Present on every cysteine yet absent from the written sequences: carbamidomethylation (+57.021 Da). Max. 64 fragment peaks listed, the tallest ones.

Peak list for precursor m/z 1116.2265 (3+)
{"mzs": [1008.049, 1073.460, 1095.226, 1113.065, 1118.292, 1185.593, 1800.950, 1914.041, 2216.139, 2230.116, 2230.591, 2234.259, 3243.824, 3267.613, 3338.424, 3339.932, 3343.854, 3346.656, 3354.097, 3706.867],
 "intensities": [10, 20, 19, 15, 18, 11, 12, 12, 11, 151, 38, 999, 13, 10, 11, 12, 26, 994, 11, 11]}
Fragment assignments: 3346.656 [prec], 1073.460 [y9], 1914.041 [b16], 1800.950 [b15], 1008.049 [b17^2]
Peptide matches:
  WQNNLLPSRQFGFIVLTTSAGIM[Oxidation]DHEEAR	possible
Measured neutral mass: 3345.658 Da

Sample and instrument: Species of origin: Mus musculus. Sample details: treatment: proximity-dependent biotinylation of Lima1 interactors; extract: anti-biotin antibody enrichment of biotinylated peptides. Enzyme: trypsin. The peptides were measured on timsTOF Pro. Processing: isotope clusters collapsed and converted to charge 1; other peaks left as measured.